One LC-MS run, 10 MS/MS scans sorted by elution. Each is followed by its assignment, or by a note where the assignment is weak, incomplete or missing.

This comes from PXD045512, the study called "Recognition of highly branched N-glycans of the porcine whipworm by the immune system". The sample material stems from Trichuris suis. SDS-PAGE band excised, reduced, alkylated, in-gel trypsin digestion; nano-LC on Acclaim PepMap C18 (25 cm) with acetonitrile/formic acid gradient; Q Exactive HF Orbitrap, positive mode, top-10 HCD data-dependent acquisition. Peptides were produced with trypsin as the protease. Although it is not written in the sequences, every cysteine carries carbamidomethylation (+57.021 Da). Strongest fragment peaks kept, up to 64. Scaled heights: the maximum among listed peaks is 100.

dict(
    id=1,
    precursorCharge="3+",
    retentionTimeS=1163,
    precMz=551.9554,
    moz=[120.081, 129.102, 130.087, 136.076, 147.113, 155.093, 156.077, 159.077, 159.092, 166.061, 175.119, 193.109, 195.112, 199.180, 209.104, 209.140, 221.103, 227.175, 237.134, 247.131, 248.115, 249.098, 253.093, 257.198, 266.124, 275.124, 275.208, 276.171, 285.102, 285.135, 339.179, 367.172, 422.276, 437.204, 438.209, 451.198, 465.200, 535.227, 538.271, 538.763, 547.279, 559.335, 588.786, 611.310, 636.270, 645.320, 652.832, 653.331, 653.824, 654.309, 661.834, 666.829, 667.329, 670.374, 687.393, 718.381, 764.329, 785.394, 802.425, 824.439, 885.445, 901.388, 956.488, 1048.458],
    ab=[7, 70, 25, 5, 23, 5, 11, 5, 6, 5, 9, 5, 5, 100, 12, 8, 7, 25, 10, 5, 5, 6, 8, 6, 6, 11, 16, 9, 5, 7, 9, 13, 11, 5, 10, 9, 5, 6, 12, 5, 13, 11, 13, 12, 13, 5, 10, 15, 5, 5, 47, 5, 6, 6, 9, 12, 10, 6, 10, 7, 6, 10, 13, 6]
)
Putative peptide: not identified
Neutral mass: 1652.844 Da

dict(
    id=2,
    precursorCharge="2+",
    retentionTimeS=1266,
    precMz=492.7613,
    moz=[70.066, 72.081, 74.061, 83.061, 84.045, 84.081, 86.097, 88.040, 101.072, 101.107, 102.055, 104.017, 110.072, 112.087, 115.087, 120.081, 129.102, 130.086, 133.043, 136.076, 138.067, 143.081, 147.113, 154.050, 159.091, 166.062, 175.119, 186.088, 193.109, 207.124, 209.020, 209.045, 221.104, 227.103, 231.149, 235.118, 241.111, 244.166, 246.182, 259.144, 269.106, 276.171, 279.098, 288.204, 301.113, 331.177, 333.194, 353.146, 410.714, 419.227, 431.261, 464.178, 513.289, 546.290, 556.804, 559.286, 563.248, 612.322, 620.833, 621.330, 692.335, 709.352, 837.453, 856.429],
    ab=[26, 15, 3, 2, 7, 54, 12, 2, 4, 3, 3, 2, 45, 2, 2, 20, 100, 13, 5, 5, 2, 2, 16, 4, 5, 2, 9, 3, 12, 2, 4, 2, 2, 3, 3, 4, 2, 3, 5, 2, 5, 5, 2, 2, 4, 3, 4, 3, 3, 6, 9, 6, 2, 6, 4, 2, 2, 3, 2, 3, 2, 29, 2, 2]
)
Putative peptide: FKYDGQVK [95%]
Formula: C46H69N11O13
Neutral mass: 983.508 Da
Peak identities: [(147.113, "y1"), (246.182, "y2"), (431.261, "y4"), (546.290, "y5"), (709.352, "y6"), (837.453, "y7"), (419.227, "y7^2+"), (276.171, "b2"), (129.102, "y1-18"), (130.086, "y1-17"), (410.714, "y7-17^2+"), (259.144, "b2-17"), (301.113, "int. DGQ"), (464.178, "int. YDGQ"), (72.081, "imm V"), (84.045, "imm Q-17"), (84.081, "imm K-17"), (88.040, "imm D"), (101.072, "imm Q"), (101.107, "imm K"), (120.081, "imm F"), (136.076, "imm Y")]

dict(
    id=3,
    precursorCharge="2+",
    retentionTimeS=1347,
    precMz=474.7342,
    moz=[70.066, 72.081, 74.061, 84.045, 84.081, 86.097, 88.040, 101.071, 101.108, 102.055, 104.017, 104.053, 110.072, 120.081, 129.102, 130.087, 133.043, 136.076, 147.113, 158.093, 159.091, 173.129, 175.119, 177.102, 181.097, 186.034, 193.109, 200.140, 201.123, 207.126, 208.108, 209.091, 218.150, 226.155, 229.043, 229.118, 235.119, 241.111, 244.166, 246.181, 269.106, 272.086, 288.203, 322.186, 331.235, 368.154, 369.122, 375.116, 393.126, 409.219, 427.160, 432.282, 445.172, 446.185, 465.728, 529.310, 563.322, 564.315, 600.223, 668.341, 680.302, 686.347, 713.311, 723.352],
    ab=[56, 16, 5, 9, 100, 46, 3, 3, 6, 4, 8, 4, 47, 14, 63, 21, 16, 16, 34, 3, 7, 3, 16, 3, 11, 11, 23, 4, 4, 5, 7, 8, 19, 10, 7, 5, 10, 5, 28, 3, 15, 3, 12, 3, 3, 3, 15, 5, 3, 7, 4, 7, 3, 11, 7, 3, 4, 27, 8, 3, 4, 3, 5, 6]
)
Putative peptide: QPCMTIAK [99%]
Formula: C39H69N11O12S2
Neutral mass: 947.454 Da
Peak identities: [(147.113, "y1"), (218.150, "y2"), (331.235, "y3"), (432.282, "y4"), (563.322, "y5"), (723.352, "y6"), (129.102, "y1-18"), (130.087, "y1-17"), (200.140, "y2-18"), (201.123, "y2-17"), (208.108, "b2-18"), (209.091, "b2-17"), (369.122, "b3-17"), (600.223, "b5-18"), (713.311, "b6-18"), (101.071, "a1"), (465.728, "precursor-18^2+"), (375.116, "int. CMT-18"), (393.126, "int. CMT"), (70.066, "imm P"), (74.061, "imm T"), (84.045, "imm Q-17"), (84.081, "imm K-17"), (86.097, "imm L/I"), (101.108, "imm K"), (104.053, "imm M"), (133.043, "imm C(cam)")]

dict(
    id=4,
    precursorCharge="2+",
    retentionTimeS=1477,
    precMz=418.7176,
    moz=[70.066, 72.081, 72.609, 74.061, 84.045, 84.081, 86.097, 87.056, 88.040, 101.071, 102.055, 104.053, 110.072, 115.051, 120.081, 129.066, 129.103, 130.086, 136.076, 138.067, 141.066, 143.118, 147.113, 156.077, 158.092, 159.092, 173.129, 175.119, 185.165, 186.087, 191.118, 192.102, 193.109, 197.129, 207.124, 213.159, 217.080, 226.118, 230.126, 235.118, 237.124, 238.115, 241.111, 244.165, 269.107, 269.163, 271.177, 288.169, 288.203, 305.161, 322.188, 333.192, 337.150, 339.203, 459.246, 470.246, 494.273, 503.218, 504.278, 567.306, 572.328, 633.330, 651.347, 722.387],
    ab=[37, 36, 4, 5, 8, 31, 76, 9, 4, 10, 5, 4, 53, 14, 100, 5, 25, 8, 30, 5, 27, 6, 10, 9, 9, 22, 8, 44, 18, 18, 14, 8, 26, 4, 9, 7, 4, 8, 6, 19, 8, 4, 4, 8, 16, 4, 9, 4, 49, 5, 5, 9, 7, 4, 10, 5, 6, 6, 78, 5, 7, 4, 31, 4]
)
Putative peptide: GGAFSEIR [80%]
Neutral mass: 835.421 Da
Peak identities: [(175.119, "y1"), (288.203, "y2"), (504.278, "y4"), (651.347, "y5"), (722.387, "y6"), (115.051, "b2"), (186.087, "b3"), (271.177, "y2-17"), (633.330, "y5-18"), (87.056, "a2"), (158.092, "a3"), (101.071, "int. GA-28"), (129.066, "int. GA"), (217.080, "int. SE"), (84.045, "imm E-18"), (86.097, "imm L/I"), (102.055, "imm E"), (120.081, "imm F")]

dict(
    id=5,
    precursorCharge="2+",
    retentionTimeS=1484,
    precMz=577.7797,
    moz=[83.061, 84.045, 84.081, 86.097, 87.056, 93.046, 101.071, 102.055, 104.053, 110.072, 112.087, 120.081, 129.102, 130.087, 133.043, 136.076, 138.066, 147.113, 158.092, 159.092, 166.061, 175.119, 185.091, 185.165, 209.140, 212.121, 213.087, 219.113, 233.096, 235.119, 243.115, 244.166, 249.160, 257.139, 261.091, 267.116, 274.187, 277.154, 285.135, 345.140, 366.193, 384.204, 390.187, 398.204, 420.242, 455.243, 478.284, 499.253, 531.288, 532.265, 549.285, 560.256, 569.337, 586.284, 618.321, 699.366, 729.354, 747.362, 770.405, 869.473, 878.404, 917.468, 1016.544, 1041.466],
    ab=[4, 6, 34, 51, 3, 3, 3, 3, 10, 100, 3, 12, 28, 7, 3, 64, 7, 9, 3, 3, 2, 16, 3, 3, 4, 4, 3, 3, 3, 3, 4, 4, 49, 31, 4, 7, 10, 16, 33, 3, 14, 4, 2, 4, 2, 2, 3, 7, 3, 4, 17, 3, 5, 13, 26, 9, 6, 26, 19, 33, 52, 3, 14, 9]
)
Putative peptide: DPNVCPPEVK [55%]
Neutral mass: 1153.545 Da
Peak identities: [(147.113, "y1"), (569.337, "y5"), (729.354, "y6"), (213.087, "b2"), (129.102, "y1-18"), (130.087, "y1-17"), (455.243, "y4-17"), (185.091, "a2"), (84.045, "imm E-18"), (84.081, "imm K-17"), (87.056, "imm N"), (102.055, "imm E"), (133.043, "imm C(cam)")]

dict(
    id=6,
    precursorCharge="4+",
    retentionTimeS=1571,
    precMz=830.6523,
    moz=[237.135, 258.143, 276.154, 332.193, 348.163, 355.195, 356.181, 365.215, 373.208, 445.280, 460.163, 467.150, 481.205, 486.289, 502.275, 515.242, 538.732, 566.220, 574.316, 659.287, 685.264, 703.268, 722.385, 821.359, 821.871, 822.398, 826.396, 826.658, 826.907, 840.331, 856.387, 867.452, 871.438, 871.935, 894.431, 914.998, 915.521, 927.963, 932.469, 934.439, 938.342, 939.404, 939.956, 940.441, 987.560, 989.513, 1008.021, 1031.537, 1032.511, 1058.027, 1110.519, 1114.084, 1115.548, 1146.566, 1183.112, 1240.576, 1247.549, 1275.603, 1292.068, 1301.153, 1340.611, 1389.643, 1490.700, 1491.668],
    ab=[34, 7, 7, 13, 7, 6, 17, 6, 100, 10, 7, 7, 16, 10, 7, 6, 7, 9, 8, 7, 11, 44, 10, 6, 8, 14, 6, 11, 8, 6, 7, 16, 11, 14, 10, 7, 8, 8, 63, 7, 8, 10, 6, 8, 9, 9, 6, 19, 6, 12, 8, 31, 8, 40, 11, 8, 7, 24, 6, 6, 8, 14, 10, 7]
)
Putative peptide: unassigned
Neutral mass: 3318.580 Da

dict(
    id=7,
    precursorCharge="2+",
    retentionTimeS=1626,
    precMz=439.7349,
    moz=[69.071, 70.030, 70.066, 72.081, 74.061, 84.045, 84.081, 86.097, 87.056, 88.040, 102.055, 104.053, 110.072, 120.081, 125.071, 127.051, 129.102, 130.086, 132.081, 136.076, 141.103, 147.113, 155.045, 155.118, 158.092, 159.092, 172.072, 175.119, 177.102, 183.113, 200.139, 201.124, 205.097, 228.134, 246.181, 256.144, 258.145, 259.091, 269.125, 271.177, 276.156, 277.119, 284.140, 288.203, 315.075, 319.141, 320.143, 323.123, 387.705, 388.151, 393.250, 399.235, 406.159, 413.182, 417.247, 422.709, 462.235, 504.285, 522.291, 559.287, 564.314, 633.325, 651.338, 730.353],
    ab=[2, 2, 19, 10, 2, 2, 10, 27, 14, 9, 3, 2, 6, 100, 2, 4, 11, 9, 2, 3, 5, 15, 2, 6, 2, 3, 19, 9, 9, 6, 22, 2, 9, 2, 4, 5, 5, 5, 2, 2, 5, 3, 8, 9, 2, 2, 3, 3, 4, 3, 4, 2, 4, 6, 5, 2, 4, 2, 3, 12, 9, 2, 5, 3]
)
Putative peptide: NIEEFVK [80%]
Neutral mass: 877.455 Da
Peak identities: [(147.113, "y1"), (246.181, "y2"), (393.250, "y3"), (522.291, "y4"), (651.338, "y5"), (228.134, "b2"), (129.102, "y1-18"), (130.086, "y1-17"), (504.285, "y4-18"), (633.325, "y5-18"), (87.056, "a1"), (200.139, "a2"), (259.091, "int. EE"), (277.119, "int. EF"), (388.151, "int. EEF-18"), (406.159, "int. EEF"), (72.081, "imm V"), (84.045, "imm E-18"), (84.081, "imm K-17"), (86.097, "imm L/I"), (102.055, "imm E"), (120.081, "imm F")]
Probably mixed in: FGNPWEK (2+, m/z 439.21): b2 205.097, y2 276.156, b3 319.141, y3 462.235, y4 559.287, y6 730.353

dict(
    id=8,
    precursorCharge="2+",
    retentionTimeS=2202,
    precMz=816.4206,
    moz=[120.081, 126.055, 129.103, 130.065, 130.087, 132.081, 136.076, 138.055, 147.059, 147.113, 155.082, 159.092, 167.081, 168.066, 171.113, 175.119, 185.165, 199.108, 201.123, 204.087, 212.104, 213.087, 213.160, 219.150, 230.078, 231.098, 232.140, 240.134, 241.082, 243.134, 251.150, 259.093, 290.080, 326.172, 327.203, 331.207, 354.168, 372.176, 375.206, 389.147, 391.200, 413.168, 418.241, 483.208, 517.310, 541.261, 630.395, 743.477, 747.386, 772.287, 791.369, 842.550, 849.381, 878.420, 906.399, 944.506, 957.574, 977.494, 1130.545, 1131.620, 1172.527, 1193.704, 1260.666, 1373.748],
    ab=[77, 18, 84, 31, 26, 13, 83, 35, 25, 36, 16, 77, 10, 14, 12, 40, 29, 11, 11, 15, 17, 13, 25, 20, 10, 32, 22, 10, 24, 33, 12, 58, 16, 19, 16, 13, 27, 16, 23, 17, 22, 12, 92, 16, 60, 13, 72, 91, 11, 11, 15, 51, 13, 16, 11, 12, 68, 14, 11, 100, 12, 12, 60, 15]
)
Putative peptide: no reliable match
Neutral mass: 1630.827 Da

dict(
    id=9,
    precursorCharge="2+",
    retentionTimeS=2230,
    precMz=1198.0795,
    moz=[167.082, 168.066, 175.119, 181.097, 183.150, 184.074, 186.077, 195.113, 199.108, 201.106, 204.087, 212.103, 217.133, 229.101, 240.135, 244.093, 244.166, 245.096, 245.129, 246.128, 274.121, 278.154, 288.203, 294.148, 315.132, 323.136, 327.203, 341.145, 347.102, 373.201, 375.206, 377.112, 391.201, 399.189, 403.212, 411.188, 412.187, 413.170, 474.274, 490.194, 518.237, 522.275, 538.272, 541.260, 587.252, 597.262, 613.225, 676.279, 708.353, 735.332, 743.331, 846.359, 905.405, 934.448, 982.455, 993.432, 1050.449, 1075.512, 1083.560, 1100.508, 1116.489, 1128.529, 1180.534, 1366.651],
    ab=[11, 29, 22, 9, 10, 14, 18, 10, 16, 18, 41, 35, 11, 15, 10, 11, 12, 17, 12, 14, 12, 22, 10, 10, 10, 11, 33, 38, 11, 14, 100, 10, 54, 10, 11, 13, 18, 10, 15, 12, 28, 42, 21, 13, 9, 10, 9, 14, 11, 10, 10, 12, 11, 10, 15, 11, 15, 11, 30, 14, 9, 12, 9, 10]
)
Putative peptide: unknown
Neutral mass: 2394.144 Da

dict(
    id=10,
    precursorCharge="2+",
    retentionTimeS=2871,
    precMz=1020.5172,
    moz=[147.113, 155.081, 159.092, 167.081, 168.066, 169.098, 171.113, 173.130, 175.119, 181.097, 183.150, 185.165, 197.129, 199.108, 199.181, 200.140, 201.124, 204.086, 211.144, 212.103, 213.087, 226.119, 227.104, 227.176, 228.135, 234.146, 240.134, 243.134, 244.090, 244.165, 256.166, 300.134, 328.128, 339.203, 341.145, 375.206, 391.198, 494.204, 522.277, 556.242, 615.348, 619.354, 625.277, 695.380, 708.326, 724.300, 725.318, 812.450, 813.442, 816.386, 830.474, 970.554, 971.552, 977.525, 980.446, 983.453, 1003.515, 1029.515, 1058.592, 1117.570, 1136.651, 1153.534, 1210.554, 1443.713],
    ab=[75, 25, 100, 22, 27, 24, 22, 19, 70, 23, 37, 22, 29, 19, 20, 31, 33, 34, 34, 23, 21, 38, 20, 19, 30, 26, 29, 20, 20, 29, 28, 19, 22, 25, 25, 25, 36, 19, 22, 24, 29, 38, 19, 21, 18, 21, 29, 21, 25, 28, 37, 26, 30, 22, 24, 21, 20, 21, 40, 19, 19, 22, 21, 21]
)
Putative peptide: not identified
Neutral mass: 2039.020 Da